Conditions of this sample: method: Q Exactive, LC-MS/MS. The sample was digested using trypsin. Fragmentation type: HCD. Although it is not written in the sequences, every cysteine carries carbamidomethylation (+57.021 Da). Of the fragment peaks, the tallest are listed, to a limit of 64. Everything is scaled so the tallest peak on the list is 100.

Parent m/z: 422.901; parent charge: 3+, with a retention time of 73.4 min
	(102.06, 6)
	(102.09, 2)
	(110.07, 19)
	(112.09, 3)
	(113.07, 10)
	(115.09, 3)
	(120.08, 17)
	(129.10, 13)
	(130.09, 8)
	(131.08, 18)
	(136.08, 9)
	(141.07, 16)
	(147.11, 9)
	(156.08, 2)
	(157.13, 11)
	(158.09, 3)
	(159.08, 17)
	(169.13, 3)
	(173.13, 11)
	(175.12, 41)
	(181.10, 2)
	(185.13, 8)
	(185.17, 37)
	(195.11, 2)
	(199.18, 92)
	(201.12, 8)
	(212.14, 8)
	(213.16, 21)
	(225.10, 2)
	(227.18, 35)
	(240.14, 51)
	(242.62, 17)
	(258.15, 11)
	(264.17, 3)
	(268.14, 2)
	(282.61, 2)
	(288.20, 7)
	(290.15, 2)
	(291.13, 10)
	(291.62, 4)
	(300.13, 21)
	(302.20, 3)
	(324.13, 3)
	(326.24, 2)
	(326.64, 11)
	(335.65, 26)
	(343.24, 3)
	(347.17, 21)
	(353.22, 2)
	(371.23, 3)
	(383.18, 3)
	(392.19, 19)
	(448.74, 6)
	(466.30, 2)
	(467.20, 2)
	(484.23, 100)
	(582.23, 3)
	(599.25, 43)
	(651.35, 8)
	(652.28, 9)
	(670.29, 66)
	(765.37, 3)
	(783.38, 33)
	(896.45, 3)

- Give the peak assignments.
  110.07 imm. H | 112.09 imm. R-NH3 | 131.08 a2 | 141.07 b2-H2O | 157.13 int(IA-CO) | 158.09 y1-NH3 | 159.08 b2 | 173.13 int(TV-CO) | 175.12 y1 | 185.13 int(IA) | 185.17 int(VI-CO) | 199.18 int(II-CO) | 201.12 int(TV) | 213.16 int(VI) | 227.18 int(II) | 240.14 b3-H2O | 242.62 y4++ | 258.15 b3 | 290.15 y2 | 291.13 y5-H2O++ | 300.13 y5++ | 324.13 int(AN[+0.9840]H) | 326.24 int(VII) | 326.64 y6-H2O++ | 335.65 y6++ | 343.24 a4 | 347.17 y3 | 353.22 b4-H2O | 371.23 b4 | 383.18 y7-H2O++ | 392.19 y7++ | 448.74 y8++ | 466.30 b5-H2O | 467.20 y4-NH3 | 484.23 y4 | 582.23 y5-NH3 | 599.25 y5 | 652.28 y6-H2O | 670.29 y6 | 765.37 y7-H2O | 783.38 y7 | 896.45 y8

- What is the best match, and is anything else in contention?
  {"GTVIIIAN[+0.9840]HGDR": "confident, 99%"}

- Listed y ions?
  y1, y2, y3, y4, y5, y6, y7 and y8.

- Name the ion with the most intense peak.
  Identity of m/z 484.23: y4 - the last 4 residues (HGDR), charge 1+.

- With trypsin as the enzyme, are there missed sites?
  It has none.

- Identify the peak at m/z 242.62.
  Peak at m/z 242.62, assigned y4++: the last 4 residues (HGDR), charge 2+.